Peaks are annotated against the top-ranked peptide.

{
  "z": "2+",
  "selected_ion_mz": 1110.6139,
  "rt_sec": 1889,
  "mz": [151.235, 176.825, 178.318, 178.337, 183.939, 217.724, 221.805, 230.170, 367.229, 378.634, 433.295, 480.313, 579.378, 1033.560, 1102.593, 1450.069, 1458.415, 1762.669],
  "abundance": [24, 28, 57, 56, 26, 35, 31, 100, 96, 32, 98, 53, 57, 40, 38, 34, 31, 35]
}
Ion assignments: y2 +GK(+229.16) at 433.295, b1 +(+229.16)-H at 367.229, b2 +L at 480.313, b3 +V at 579.378, tag ion at 230.170
Putative peptide: (+229.16)-HLVYESDQNK(+229.16)DGK(+229.16) - 0.90
Mods: a TMT 6/10/11-plex tag on the N-terminus, a TMT 6/10/11-plex tag on K10 and a TMT 6/10/11-plex tag on K13 | Chemical formula: C89[13C]12H161N22[15N]3O30 | Theoretical neutral mass: 2219.2155 Da | Source protein: Calumenin (CALU, O43852) | Position in protein: 272-284 | Residues the ladder does not order: Y4-D11, G12-K13

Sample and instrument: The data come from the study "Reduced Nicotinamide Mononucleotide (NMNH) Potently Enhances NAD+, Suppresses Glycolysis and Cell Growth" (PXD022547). In terms of species, the sample is from Homo sapiens. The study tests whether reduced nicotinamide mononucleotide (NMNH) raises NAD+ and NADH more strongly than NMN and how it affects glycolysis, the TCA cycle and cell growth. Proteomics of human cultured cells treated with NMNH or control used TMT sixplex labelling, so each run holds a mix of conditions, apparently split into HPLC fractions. Conditions of this sample: material: cultured cells. Protease: trypsin. Acquisition: HCD on Orbitrap Fusion Lumos.